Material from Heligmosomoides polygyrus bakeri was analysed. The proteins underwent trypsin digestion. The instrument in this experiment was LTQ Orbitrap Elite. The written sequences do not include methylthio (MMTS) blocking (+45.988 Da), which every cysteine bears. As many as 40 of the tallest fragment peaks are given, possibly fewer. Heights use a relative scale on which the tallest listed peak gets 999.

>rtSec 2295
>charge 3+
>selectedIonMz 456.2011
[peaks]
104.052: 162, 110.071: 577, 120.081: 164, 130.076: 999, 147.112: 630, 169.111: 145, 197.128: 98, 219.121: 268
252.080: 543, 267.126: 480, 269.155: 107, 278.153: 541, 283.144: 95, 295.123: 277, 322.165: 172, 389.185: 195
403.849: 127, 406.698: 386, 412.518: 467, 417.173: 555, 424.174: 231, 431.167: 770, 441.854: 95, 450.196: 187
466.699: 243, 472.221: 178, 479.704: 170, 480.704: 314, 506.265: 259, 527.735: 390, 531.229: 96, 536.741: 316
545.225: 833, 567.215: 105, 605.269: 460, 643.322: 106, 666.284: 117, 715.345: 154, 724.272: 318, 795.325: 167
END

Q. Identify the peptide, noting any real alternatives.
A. [+26.0157]-MHEANDHVEMK [0.85]; else anything else [0.15]

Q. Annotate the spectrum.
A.
ion	m/z
b9^2+	545.23
b7^2+	431.17
y1	147.11
imm H	110.07
y2	278.15
a2	267.13
y10^2+	605.27
y9-H2O^2+	527.74
b6	724.27
y9^2+	536.74
b8^2+	480.70
b2	295.12
y4	506.27
y3-H2O	389.19
precursor-H2O^3+	450.20
y8^2+	472.22
y5^2+	322.17
imm M	104.05
y10^3+	403.85
y5	643.32